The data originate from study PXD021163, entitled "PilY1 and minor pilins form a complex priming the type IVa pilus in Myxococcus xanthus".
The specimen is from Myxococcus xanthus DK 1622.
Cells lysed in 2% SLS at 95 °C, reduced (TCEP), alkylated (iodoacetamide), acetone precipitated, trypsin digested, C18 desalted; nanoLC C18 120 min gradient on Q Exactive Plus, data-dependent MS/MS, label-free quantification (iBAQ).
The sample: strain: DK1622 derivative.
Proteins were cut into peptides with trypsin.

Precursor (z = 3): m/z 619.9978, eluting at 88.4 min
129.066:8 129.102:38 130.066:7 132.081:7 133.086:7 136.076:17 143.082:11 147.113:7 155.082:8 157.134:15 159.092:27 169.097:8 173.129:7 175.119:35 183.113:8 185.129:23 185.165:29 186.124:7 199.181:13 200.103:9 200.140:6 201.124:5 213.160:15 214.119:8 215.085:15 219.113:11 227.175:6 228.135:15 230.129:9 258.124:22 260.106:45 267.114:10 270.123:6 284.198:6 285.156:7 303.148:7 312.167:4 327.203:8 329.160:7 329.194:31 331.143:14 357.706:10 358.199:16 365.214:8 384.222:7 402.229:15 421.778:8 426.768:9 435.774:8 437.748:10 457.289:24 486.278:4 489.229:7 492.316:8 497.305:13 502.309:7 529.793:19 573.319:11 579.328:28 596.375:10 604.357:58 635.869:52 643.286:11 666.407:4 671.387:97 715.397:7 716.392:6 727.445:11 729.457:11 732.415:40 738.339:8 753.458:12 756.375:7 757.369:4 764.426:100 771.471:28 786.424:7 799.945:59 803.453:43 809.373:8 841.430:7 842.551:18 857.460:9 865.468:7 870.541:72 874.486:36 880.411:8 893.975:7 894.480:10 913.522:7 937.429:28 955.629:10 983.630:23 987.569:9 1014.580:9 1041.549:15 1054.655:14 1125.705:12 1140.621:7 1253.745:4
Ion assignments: 175.12 y1 +R | 573.32 y5 | 365.21 y6++ +R | 486.28 y8++ +LE | 529.79 y9++ +S | 579.33 y10++ +V | 635.87 y11++ +L | 671.39 y12++ +A | 764.43 y13++ +W | 799.95 y14++ +A | 865.47 y15++ +M | 893.98 y16++ +G | 129.07 b2 +AG | 260.11 b3 +M | 331.14 b4 +A | 841.43 y7-NH3 | 1041.55 y9-NH3 | 1140.62 y10-NH3 | 303.15 a4 | 284.20 internal-ALV | 329.16 internal-AWA | 159.09 imm(W) | 894.48 y16++ isotope
Likeliest peptide: AGMAWALVSLERPMAVR (99%)
PTMs: none | Molecular formula: C82H136N24O21S2 | Precursor error: -2.0 ppm | Bond coverage: 12 of 16 | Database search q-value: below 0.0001 | From protein: TPR domain protein (MXAN_5924, Q1CZW2) | Position in protein: 375-391 | Precursor neutral mass: 1856.972 Da | Order not fixed by the main ion series: L10-E11, P13-V16